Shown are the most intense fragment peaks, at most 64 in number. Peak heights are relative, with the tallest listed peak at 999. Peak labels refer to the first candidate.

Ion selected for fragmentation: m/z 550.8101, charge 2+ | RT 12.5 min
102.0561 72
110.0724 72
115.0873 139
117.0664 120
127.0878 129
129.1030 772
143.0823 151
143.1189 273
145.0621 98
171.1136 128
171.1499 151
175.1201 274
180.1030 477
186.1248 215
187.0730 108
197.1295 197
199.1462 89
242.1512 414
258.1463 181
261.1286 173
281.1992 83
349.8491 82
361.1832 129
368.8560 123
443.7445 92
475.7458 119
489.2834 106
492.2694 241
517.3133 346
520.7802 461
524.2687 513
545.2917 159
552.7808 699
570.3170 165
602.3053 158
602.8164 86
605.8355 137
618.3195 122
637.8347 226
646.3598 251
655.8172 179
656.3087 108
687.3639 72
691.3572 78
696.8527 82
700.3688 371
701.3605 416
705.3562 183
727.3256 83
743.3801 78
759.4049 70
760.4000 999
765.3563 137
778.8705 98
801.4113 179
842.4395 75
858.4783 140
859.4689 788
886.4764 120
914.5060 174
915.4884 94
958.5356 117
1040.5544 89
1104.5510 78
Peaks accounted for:
  175.12 y1 +R
  517.31 y5
  646.36 y6 +E
  760.40 y7 +N
  859.47 y8 +V
  958.54 y9 +V
  143.08 b2 +AA
  242.15 b3 +V
  743.38 y7-NH3
  842.44 y8-NH3
  115.09 a2
  102.06 Imm-E
Ranking:
#1 AAVVNEGTLAR 99%
PTMs: none; Share of listed intensity explained: 28%; Precursor neutral mass: 1099.606 Da; Residues the ladder does not order: G7-A10

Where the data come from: Sample species: Acididesulfobacillus acetoxydans. Experimental condition: strain: DSM 29876; material: cells; medium: anoxic basal medium with glycerol and yeast extract; time: mid-exponential phase; treatment: sulfate as electron acceptor (20 mM sulfate). The peptides come from proteins digested with trypsin. Spectra were recorded on Orbitrap Exploris 480 using HCD fragmentation.